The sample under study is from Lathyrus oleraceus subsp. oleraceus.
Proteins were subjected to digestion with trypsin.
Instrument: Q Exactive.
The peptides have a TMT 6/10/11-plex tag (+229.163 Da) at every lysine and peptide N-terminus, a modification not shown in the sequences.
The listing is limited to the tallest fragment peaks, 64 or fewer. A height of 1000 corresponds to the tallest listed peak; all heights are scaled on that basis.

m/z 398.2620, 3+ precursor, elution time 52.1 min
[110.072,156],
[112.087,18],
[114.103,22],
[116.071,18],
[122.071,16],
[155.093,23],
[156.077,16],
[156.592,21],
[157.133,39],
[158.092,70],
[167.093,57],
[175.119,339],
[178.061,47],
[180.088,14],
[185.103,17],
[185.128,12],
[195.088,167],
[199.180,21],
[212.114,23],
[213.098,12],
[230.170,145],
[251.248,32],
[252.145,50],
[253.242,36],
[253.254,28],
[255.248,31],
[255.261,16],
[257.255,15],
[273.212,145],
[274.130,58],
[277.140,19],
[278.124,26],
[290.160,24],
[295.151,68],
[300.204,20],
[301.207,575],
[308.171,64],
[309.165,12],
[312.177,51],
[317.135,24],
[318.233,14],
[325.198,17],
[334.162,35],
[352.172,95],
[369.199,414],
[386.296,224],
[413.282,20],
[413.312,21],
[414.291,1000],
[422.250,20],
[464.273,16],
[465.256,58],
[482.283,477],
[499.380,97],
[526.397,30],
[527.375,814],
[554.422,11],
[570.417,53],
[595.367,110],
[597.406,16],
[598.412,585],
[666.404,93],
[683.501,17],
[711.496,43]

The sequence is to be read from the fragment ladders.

With m/z 398.2620 and charge 3+, the precursor has a neutral mass of 1191.764 Da.

The y-ion series, read from the C-terminus, with a start of 19.018 (water plus a proton):
y1 175.119: +156.101 = R
y2 312.177: +137.058 = H
y3 369.199: +57.022 = G
y4 482.283: +113.084 = L/I
y5 595.367: +113.084 = L/I
y6 666.404: +71.037 = A
Intact peptide (MH+) less the final y ion: 526.37 = a gap (residues unknown)

b ions in order from the N-terminus, measured from a proton (1.007):
b1 301.207: +300.200 = A with the terminal +229.16
b2 414.291: +113.084 = L/I
b3 527.375: +113.084 = L/I
b4 598.412: +71.037 = A
b5 711.496: +113.084 = L/I

Peptide match AIIAILGHR; calc. mass 1191.765 Da. These steps cannot tell L from I.

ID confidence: 99%
Assigned peaks:
110.072: imm H
112.087: imm R-NH3
156.592: y2 2+
157.133: internal IA-CO
158.092: y1-NH3
167.093: internal GH-CO
175.119: y1
185.103: y3 2+
185.128: internal IA
195.088: internal GH
230.170: intact tag
273.212: a1
295.151: y2-NH3
301.207: b1
308.171: internal LGH
312.177: y2
352.172: y3-NH3
369.199: y3
386.296: a2
414.291: b2
464.273: y4-H2O
465.256: y4-NH3
482.283: y4
499.380: a3
527.375: b3
570.417: a4
595.367: y5
598.412: b4
666.404: y6
683.501: a5
711.496: b5